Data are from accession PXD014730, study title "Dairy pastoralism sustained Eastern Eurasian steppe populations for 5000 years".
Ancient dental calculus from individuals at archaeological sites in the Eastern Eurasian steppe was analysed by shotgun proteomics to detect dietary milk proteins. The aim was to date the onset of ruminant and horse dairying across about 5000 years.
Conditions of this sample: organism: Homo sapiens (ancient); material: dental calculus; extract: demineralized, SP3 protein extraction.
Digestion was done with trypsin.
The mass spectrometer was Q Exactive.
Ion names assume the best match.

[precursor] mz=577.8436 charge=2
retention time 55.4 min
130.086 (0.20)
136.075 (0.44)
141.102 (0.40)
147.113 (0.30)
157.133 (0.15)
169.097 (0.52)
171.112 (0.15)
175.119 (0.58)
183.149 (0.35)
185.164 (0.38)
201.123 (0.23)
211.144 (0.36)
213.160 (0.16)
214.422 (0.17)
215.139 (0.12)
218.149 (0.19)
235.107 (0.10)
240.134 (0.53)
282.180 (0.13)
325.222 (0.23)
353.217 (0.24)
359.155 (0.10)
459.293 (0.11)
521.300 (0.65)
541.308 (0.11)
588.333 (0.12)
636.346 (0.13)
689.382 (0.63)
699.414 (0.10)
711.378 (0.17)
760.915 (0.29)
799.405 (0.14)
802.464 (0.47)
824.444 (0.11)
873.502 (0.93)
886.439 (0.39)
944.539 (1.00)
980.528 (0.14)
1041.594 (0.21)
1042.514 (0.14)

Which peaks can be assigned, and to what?
y1: 147.11
y2: 218.15
y4: 459.29
y5: 588.33
y6: 689.38
y7: 802.46
y8: 873.50
y9: 944.54
y10: 1041.59
y10^2: 521.30
b2: 211.14
b3: 282.18
b4: 353.22
b8: 824.44
y1-17: 130.09
y2-17: 201.12
a2: 183.15
a4: 325.22
internal PA-28: 141.10
internal PA: 169.10
internal IT: 215.14
internal PAA: 240.13
internal TEQ: 359.16

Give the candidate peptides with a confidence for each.
LPAAITEQLAK 99%

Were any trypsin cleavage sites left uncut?
No, none.

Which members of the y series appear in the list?
y1, y2, y4, y5, y6, y7, y8, y9 and y10.

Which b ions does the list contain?
b2, b3, b4 and b8.

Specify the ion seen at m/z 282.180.
The signal at m/z 282.180 corresponds to b3, namely the first 3 residues (LPA), charge 1+.